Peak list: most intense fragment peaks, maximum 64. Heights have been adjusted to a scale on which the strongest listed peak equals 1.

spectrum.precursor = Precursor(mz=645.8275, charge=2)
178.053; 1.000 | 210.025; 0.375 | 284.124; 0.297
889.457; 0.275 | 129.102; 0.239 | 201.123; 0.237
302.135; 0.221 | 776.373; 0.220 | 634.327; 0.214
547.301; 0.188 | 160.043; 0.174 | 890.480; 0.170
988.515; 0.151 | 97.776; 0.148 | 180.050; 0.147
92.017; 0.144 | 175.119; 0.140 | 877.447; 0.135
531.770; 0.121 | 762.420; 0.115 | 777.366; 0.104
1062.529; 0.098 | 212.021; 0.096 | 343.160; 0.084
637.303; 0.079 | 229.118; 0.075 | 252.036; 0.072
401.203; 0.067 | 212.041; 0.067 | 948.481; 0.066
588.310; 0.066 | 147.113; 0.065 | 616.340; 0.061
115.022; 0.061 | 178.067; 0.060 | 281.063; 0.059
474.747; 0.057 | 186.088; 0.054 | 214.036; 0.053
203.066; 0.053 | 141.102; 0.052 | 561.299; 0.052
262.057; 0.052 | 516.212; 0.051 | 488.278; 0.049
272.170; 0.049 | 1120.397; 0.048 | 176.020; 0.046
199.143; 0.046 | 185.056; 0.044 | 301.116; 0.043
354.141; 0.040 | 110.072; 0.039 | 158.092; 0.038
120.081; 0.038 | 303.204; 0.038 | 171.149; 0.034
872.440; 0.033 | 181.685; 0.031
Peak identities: y1 +R (175.119), y4 +PFQ (547.301), y5 +S (634.327), y6 +K (762.420), y7 +D (877.447), y8 +A (948.481), y8++ (474.747), y9 +N (1062.529), y9++ (531.770), y10++ +L (588.310), b2 +DL (229.118), b3 +N (343.160), y1-NH3 (158.092), a2 (201.123), p-NH3++ (637.303), NAD internal (301.116), F immonium (120.081)
Matches:
#1 DLNADKSPFQR	0.99
Mods: none
Calculated monoisotopic mass: 1289.6364 Da
Precursor error: +3.1 ppm
Cleavages seen: 8 of 10
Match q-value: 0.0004
Observed mass: 1289.640 Da
Residues whose order the peaks leave open: P8-Q10

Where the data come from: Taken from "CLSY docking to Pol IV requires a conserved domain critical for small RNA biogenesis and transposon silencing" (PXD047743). Source species: Arabidopsis thaliana. Conditions of this sample: material: flowers, immunoprecipitated. Digested with trypsin. Measured on Q Exactive.